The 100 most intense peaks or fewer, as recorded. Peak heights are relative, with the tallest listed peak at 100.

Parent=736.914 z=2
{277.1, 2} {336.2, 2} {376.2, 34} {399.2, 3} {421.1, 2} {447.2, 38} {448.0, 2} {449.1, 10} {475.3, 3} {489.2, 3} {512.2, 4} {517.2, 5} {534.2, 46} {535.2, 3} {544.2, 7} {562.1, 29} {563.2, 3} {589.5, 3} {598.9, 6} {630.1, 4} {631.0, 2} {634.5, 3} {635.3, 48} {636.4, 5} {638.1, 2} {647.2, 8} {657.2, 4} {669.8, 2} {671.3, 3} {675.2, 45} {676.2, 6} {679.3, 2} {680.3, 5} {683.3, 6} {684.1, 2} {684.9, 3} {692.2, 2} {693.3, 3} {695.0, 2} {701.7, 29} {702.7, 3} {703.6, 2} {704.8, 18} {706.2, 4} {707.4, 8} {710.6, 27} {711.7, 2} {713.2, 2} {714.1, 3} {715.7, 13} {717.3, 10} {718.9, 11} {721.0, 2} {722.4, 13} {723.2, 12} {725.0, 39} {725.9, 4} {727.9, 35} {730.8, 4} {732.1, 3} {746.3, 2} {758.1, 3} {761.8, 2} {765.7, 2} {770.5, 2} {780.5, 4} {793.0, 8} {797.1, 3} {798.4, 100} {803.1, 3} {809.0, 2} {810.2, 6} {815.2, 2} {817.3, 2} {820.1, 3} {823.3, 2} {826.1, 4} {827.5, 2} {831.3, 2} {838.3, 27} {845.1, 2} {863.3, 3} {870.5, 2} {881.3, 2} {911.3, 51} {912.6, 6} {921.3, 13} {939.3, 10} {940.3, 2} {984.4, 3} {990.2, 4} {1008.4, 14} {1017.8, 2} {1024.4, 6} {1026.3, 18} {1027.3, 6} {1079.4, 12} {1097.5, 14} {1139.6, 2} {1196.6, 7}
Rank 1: IYGDIIYTSAK[TMT6plex] (confidence 99%)
Mods: a TMT 6/10/11-plex tag on K11
Monoisotopic mass: 1471.8125 Da
Bonds covered: 9 of 10
Source protein: Succinate-semialdehyde dehydrogenase, mitochondrial (Aldh5a1, Q8BWF0)
Protein's organism: Mus musculus
Order not shown by the fragments: I1-Y2
Explained peaks: y5+ (798.4), y6+ (911.3), y4+ (635.3), y3+ (534.2), b6+ (675.2), y2+ (447.2), prec-H2O++ (727.9), y1+ (376.2), b5+ (562.1), b7+ (838.3), b9+ (1026.3), b10+ (1097.5), b9-H2O+ (1008.4), b10-H2O+ (1079.4), b4+ (449.1), b8+ (939.3), b5-H2O+ (544.2), y9+ (1196.6), b9+ 13C (1027.3), b6+ 13C (676.2), y7+ (1024.4), y4+ 13C (636.4), b6-H2O+ (657.2), y3+ 13C (535.2), b5+ 13C (563.2), y8+ (1139.6), b8+ 13C (940.3), b2+ (277.1)

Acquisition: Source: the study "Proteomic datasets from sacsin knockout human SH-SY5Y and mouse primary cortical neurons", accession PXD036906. Sample organism: Mus musculus. The protease used was trypsin. Fragmentation type: CID. Low-resolution MS/MS; allow 0.5 m/z on fragment masses.